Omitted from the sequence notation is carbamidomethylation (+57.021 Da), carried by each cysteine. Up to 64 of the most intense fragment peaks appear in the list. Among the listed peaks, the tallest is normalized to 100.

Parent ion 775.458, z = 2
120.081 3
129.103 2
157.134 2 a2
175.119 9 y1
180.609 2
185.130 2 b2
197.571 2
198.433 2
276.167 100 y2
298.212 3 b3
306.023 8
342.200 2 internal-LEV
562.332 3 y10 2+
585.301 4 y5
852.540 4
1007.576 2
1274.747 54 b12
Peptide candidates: {"ALLEVLGRLPPDTR": "99%"}
PTMs: none; Molecular formula: C69H120N20O20; Monoisotopic mass: 1548.8988 Da; Cleavages seen: 6 of 13; Protein match: Hydroxyacylglutathione hydrolase, mitochondrial (HAGH, Q16775); Protein positions: 203-216; Measured neutral mass: 1548.901 Da; Residues whose order the peaks leave open: A1-L2, V5-L9, P10-D12

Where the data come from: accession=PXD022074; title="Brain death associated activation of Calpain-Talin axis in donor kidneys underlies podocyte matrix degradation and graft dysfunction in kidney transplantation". The sample was obtained from Homo sapiens. Sample conditions: run type: fraction series; material: kidney cortex biopsy, pooled; fraction: gel slice 18. The digest was prepared with trypsin. The instrument in this experiment was Q Exactive HF.